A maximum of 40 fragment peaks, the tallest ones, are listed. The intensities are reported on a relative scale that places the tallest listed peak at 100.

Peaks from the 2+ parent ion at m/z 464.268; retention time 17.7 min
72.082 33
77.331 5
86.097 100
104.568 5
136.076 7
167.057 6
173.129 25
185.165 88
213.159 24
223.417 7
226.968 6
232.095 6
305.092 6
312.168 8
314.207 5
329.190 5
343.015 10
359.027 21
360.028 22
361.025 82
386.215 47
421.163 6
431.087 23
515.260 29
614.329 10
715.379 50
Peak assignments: 329.190 is y3 +GPR, 515.260 is y4 +E[Carbamidomethyl], 614.329 is y5 +V, 715.379 is y6 +T, 213.159 is b2 +IV, 314.207 is b3 +T, 312.168 is y3-NH3, 185.165 is a2, 72.082 is imm V, 86.097 is imm L/I
Ranked matches:
- IVTVE[Carbamidomethyl]GPR [40%]
Measured neutral mass: 926.521 Da

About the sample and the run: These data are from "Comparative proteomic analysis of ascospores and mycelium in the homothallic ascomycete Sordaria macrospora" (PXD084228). The sample was prepared from Sordaria macrospora. Digestion enzyme: trypsin. The mass spectrometer used was Q Exactive HF, with HCD as the fragmentation method.